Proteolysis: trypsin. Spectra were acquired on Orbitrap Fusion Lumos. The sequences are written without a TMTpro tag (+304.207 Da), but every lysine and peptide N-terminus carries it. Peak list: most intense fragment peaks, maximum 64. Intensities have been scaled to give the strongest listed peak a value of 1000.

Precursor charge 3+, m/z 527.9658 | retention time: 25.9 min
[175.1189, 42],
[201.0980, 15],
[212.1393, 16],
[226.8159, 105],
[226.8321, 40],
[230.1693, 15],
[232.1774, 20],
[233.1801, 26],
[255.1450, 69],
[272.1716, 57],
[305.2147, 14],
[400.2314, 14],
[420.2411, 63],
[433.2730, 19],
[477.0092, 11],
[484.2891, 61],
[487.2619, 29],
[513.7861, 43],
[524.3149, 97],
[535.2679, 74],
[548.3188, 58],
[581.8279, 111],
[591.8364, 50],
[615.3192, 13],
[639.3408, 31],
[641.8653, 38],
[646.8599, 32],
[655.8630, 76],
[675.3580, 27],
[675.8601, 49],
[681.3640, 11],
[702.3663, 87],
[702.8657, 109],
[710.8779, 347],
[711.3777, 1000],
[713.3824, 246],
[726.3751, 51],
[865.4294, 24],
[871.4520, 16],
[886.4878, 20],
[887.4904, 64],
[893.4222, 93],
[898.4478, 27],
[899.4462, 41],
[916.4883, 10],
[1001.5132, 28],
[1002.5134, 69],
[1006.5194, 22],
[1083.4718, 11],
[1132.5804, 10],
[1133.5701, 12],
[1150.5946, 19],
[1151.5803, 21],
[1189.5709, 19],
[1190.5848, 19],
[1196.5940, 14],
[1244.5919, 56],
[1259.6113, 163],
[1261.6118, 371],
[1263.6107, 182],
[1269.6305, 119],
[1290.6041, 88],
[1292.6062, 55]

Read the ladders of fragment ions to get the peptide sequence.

At charge 3+, a precursor m/z of 527.9658 gives a neutral mass of 1580.876 Da.

The y ions, taken from the C-terminus, build up from water plus a proton (19.018):
y1 175.1189: +156.1011 = R
y2 272.1716: +97.0527 = P
y3 400.2314: +128.0598 = Q
y4 487.2619: +87.0305 = S
y5 615.3192: +128.0573 = Q
From the last y ion to the whole peptide (MH+): 966.56 = unidentified residues

Take a proton (1.007) as the start and read the b series from the N-terminus:
b1 420.2411: +419.2338 = D with the terminal +304.21
b2 535.2679: +115.0268 = D

From b 535.2679, y 615.3192 and the neutral mass: 432.30 = K(+304.21)

The spectrum matches DDKQSQPR, whose calculated mass is 1580.877 Da.

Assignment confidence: high, 99%
Fragment ions: 175.1189 is y1 | 255.1450 is y2-NH3 | 272.1716 is y2 | 305.2147 is tag ion | 400.2314 is y3 | 420.2411 is b1 | 484.2891 is b3++ | 487.2619 is y4 | 524.3149 is y6++ | 535.2679 is b2 | 548.3188 is b4++ | 581.8279 is y7++ | 591.8364 is b5++ | 615.3192 is y5 | 646.8599 is b6-H2O++ | 655.8630 is b6++